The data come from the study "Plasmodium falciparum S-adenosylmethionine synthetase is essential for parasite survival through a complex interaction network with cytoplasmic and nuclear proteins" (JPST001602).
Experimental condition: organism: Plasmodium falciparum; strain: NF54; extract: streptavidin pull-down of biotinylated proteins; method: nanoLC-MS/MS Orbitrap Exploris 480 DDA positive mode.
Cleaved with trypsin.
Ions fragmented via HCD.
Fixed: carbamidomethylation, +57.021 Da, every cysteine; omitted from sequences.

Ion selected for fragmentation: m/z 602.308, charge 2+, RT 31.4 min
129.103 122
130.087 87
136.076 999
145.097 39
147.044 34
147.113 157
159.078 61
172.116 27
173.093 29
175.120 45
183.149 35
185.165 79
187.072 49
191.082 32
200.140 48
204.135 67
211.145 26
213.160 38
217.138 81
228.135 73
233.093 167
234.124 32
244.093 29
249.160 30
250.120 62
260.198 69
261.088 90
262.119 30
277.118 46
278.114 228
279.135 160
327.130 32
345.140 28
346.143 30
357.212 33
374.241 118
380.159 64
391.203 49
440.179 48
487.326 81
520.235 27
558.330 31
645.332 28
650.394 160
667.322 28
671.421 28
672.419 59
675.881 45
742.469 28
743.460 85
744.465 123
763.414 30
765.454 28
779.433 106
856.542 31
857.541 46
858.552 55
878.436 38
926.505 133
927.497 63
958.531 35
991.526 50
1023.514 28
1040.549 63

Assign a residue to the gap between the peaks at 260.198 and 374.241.
The residue mass of asparagine (N) is 114.043, which matches the gap of 114.043.

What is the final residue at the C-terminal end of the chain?
Lysine (K).

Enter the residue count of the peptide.
Residues: 9.

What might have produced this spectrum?
YNFEYINIK (prob. 99%)

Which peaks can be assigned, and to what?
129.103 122 y1-H2O
130.087 87 y1-NH3
136.076 999 immonium Y
145.097 39 ?
147.044 34 ?
147.113 157 y1
159.078 61 ?
172.116 27 ?
173.093 29 ?
175.120 45 ?
183.149 35 ?
185.165 79 ?
187.072 49 ?
191.082 32 ?
200.140 48 IN-CO internal
204.135 67 ?
211.145 26 ?
213.160 38 ?
217.138 81 ?
228.135 73 IN internal
233.093 167 ?
234.124 32 NF-CO internal
244.093 29 ?
249.160 30 ?
250.120 62 a2
260.198 69 y2
261.088 90 b2-NH3
262.119 30 NF internal
277.118 46 FE internal
278.114 228 b2
279.135 160 ?
327.130 32 ?
345.140 28 ?
346.143 30 ?
357.212 33 y3-NH3
374.241 118 y3
380.159 64 ?
391.203 49 ?
440.179 48 ?
487.326 81 y4
520.235 27 ?
558.330 31 ?
645.332 28 ?
650.394 160 y5
667.322 28 ?
671.421 28 ?
672.419 59 ?
675.881 45 ?
742.469 28 ?
743.460 85 ?
744.465 123 ?
763.414 30 ?
765.454 28 ?
779.433 106 y6
856.542 31 ?
857.541 46 ?
858.552 55 ?
878.436 38 ?
926.505 133 y7
927.497 63 ?
958.531 35 ?
991.526 50 ?
1023.514 28 y8-NH3
1040.549 63 y8

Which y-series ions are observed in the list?
y1, y2, y3, y4, y5, y6, y7 and y8.

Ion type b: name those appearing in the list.
b2.

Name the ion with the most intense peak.
The signal at m/z 136.076 is annotated immonium Y: the immonium ion of tyrosine.

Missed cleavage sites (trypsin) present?
No site was missed.